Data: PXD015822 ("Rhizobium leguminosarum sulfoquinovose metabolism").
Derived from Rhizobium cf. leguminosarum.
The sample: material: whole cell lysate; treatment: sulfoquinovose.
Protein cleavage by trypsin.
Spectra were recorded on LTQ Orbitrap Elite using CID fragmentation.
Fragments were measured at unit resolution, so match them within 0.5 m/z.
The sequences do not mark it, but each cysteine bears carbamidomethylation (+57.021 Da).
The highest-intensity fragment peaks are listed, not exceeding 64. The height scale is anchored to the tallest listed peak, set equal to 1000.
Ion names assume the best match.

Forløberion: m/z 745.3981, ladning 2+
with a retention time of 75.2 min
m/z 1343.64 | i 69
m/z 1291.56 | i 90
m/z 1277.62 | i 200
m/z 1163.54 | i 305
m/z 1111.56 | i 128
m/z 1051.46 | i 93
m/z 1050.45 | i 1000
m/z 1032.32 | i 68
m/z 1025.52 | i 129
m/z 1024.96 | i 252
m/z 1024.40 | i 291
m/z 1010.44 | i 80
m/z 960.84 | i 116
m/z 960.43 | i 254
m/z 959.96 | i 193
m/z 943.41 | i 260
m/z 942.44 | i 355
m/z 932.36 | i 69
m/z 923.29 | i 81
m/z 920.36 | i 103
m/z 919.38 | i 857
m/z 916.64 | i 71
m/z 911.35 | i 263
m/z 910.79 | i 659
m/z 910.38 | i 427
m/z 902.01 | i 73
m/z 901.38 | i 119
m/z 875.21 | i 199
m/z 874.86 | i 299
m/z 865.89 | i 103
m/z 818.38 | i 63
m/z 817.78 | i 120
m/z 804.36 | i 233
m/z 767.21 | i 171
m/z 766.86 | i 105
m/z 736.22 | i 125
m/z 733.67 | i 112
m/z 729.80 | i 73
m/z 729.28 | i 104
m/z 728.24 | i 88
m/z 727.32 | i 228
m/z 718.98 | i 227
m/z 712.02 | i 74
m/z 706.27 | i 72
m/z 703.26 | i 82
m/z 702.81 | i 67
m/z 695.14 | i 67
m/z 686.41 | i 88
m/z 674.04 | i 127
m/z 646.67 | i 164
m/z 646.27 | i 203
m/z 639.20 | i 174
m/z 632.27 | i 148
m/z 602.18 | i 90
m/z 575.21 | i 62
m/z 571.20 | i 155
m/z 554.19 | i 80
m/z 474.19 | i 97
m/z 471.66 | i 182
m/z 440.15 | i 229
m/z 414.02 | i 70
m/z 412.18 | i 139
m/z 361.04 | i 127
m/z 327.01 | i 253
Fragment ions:
| m/z | ion |
|---|---|
| 361.04 | y_3+ |
| 474.19 | y_4+ |
| 575.21 | y_5+ |
| 632.27 | y_6+ |
| 804.36 | y_8+ |
| 919.38 | y_9+ |
| 1050.45 | y_10+ |
| 1163.54 | y_11+ |
| 1277.62 | y_12+ |
| 639.20 | y_12++ |
| 327.01 | b_3+ |
| 440.15 | b_4+ |
| 571.20 | b_5+ |
| 686.41 | b_6+ |
| 1343.64 | b_13+ |
| 901.38 | y_9-H2O+ |
| 1032.32 | y_10-H2O+ |
| 554.19 | b_5-NH3+ |
| 1111.56 | b_11-H2O+ |
| 412.18 | a_4+ |
| 736.22 | parent-H2O++ |
| 920.36 | y_9+ 13C |
| 1051.46 | y_10+ 13C |
Top hit: VINIMN(deam)GDGTITIK
ID confidence: confident
Modified residues: deamidation on N6 | Elemental formula: C64H112N16O22S | Precursor mass error: -2.8 ppm